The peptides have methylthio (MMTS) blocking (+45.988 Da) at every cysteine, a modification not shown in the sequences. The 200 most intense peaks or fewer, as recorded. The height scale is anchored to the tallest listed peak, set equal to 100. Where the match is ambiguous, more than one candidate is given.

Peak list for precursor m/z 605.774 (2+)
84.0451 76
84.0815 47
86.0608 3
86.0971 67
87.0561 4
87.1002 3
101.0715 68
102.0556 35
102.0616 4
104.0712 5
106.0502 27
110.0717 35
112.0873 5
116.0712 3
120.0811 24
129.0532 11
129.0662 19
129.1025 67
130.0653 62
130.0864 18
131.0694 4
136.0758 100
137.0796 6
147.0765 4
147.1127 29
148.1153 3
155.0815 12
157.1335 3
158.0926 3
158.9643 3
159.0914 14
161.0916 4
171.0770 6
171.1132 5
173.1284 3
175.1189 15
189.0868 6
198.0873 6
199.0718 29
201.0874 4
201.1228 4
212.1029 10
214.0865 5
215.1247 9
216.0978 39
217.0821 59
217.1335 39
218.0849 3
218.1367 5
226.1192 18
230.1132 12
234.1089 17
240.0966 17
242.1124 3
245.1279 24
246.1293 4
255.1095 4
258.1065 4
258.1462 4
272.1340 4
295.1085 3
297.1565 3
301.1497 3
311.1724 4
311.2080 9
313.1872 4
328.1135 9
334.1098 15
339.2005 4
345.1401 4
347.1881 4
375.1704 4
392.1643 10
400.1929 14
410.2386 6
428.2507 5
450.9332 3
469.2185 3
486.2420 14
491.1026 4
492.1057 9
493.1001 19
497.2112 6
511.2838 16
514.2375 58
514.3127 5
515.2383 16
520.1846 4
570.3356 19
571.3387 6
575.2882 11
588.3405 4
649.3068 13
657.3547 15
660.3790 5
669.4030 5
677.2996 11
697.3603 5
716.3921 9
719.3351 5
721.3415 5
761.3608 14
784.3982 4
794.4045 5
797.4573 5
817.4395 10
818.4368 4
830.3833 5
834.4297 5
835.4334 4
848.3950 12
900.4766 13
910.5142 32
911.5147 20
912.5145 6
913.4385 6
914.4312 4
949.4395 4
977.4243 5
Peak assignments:
84.0451	E-H2O immonium
84.0815	K-NH3 immonium
86.0971	L/I immonium
87.1002	L/I immonium 13C
101.0715	Q immonium
102.0556	E immonium
106.0502	y1
159.0914	W immonium
216.0978	y2-H2O
217.0821	y2-NH3
218.0849	y2-NH3 13C
234.1089	y2
345.1401	y3-H2O
410.2386	b4-H2O
428.2507	b4
511.2838	b5-CH4SO
575.2882	b5
761.3608	b6
784.3982	b7-CH4SO
830.3833	b7-H2O
848.3950	b7
913.4385	b8-CH4SO
949.4395	a8
977.4243	b8
Putative peptide: KLGEM(ox)WSEQS
Confidence in the match: confident, 98%
Not ruled out: none
Chemical formula: C51H79N13O19S
Bond coverage: 6 of 9
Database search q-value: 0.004
Source protein: High mobility group protein B2 (HMGB2, P26583)
Position in protein: 128-137
Protein's organism: Homo sapiens
Measured neutral mass: 1209.533 Da
Specificity: one end was not made by the enzyme
Stretches of unproven order: K1-E4

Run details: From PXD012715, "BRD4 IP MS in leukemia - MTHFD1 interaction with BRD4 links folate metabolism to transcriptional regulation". The sample originates from Homo sapiens. Sample conditions: material: nuclear extract of leukemia cells; extract: BRD4 immunopurification, on-bead digest. The protein sample was treated with trypsin for digestion. Setup: Q Exactive, HCD.